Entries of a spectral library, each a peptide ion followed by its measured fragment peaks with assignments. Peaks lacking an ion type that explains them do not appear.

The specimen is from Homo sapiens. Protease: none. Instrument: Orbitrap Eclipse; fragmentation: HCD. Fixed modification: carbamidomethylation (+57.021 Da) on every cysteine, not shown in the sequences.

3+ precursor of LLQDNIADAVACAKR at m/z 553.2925
175.118 15 y1
199.179 91 a2
200.138 7 internal-AK
227.175 30 b2
230.076 17 internal-DN
244.092 13 internal-QD
343.161 7 internal-DNI
358.136 12 internal-QDN
374.253 8 y3
388.215 9 y7++
471.220 10 internal-LQDN
477.905 10 y13+++
481.248 31 y9++
515.600 9 y14+++
534.282 21 y4
584.302 9 b5
594.811 14 y11++
605.317 60 y5
652.324 50 y12++
704.387 25 y6
707.348 26 y13-H2O++
707.841 64 y13-NH3++
716.353 100 y13++
772.891 28 y14++
775.422 37 y7
890.446 55 y8
961.482 82 y9
1074.560 10 y10
1188.598 8 y11
Confidence in the match: secure

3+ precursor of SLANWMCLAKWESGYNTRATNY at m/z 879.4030
136.075 29 imm Y
159.091 43 imm W
173.127 100 a2
201.122 48 b2
273.135 10 internal-NW-CO
301.128 15 internal-NW
345.158 12 internal-CLA
386.205 12 b4
555.257 12 b5-NH3
572.278 10 b5
725.360 12 y6
795.373 12 y13++
839.403 23 y7
967.445 18 y16++
1002.462 14 y8
1032.975 20 y17++
1059.471 26 y9
1126.009 13 y18++
1146.516 71 y10
1183.017 15 y19++
1218.525 23 y20++
1219.054 20 b21-H2O++
1275.555 35 y11
1461.631 42 y12
1589.739 14 y13
Confidence in the match: secure

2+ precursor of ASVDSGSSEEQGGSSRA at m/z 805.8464
131.080 16 a2
159.075 28 b2
159.111 28 internal-SV-CO
187.107 19 internal-SV
203.064 15 internal-DS
240.134 30 b3-H2O
302.132 18 internal-SVD
333.190 13 y3
373.165 12 b4
477.238 16 y5
534.262 68 y6
645.297 14 y7-NH3
662.323 48 y7
773.345 10 y8-H2O
791.363 50 y8
920.405 34 y9
1007.441 75 y10
1094.466 50 y11
1151.487 100 y12
1220.497 14 y13-H2O
1238.516 83 y13
1336.548 12 y14-NH3
1353.547 92 y14
Confidence in the match: secure

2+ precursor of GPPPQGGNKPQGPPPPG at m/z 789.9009
127.085 100 a2
155.080 79 b2
173.090 31 y2
195.111 20 internal-PP
226.118 13 internal-PQ
252.133 23 b3
270.144 59 y3
340.158 7 internal-PQGG
367.198 57 y4
437.211 9 internal-PPQGG
464.251 30 y5
521.261 9 b11-NH3++
712.866 40 y15++
746.383 22 y8
1058.532 16 b11
1102.579 12 y12
1115.569 11 b12
1212.600 12 b13
1213.617 15 y13-NH3
1327.663 42 y14
1424.723 52 y15
1425.726 55 y15 13C
Confidence in the match: secure